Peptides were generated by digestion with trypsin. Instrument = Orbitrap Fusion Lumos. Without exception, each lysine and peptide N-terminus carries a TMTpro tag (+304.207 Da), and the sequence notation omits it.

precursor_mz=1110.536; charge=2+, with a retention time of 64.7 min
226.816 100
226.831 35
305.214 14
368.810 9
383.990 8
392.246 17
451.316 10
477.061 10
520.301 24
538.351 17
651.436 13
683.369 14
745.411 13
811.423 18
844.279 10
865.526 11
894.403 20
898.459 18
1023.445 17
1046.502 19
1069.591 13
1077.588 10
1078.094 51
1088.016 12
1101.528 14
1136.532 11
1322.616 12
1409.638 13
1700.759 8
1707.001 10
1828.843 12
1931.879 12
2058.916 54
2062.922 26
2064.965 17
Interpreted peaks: 894.403 is y7; 1023.445 is y8 +E; 1136.532 is y9 +I; 1322.616 is y10 +W; 1409.638 is y11 +S; 1700.759 is y13 +YQ; 1828.843 is y15 +GA; 392.246 is b1 +S; 520.301 is b3 +GA; 683.369 is b4 +Y; 811.423 is b5 +Q; 898.459 is b6 +S; 1101.528 is precursor-18^2+; 305.214 is tag ion
Candidate sequences:
1) SGAYQSWIEQNYEGRQ [confident]
Monoisotopic mass: 2219.0568 Da; Explained intensity: 31%; Cleavages seen: 8 of 15; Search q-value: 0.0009; Measured neutral mass: 2219.057 Da; Order taken from the database: G2-A3, Q10-Q16